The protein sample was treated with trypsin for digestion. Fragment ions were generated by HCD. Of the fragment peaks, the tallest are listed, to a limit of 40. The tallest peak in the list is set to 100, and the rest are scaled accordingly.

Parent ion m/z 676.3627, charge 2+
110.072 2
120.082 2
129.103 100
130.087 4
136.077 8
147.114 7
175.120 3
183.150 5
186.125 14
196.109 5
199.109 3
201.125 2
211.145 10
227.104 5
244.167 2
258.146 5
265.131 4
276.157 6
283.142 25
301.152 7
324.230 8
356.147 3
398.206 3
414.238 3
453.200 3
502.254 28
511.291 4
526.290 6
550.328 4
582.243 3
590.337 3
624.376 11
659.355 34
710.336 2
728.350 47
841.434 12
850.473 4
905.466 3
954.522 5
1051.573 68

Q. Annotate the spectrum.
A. 147.114 y1 | 276.157 y2 | 502.254 y4 | 728.350 y6 | 841.434 y7 | 954.522 y8 | 1051.573 y9 | 526.290 y9^2+ | 590.337 y10^2+ | 301.152 b3 | 398.206 b4 | 511.291 b5 | 624.376 b6 | 850.473 b8 | 129.103 y1-H2O | 130.087 y1-NH3 | 258.146 y2-H2O | 710.336 y6-H2O | 283.142 b3-H2O | 183.150 int. PL-CO | 186.125 int. GK | 199.109 int. PE-CO | 211.145 int. PL | 227.104 int. PE | 324.230 int. PLL | 356.147 int. EPE | 453.200 int. PEPE | 550.328 int. PLLPE | 582.243 int. PEPEE

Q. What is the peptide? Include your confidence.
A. DGKPLLPEPEEK
Estimated confidence: very strong, 99%

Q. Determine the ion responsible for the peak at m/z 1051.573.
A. The m/z 1051.573 peak is y9, meaning the last 9 residues (PLLPEPEEK), charge 1+.

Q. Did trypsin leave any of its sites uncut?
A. No missed sites.

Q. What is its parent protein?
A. Calpastatin (CAST, P20810), residues 348 to 359.